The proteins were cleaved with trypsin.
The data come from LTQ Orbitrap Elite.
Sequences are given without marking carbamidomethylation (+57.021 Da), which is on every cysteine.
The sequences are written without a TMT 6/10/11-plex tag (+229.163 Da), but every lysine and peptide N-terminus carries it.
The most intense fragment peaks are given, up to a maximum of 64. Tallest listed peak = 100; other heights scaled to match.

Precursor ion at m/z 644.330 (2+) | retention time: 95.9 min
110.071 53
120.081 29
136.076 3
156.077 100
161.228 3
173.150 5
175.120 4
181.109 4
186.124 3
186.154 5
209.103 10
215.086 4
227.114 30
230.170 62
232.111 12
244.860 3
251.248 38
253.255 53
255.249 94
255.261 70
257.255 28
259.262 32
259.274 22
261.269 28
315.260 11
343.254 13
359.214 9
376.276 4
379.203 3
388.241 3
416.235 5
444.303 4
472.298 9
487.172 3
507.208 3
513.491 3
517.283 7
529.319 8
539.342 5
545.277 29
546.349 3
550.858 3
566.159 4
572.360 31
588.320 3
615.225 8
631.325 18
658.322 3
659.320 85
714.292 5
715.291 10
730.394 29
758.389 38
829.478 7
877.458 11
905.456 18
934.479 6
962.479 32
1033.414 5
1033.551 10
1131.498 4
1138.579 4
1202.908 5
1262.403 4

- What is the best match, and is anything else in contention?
  #1 EGENVFGVAH: 0.99

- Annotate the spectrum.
  156.077 (y1), 227.114 (y2), 359.214 (b1), 416.235 (b2), 545.277 (b3), 659.320 (b4), 758.389 (b5), 905.456 (b6), 962.479 (b7), 209.103 (y2-H2O), 388.241 (a2), 517.283 (a3), 631.325 (a4), 730.394 (a5), 877.458 (a6), 934.479 (a7), 110.071 (Imm-H), 120.081 (Imm-F), 230.170 (whole tag)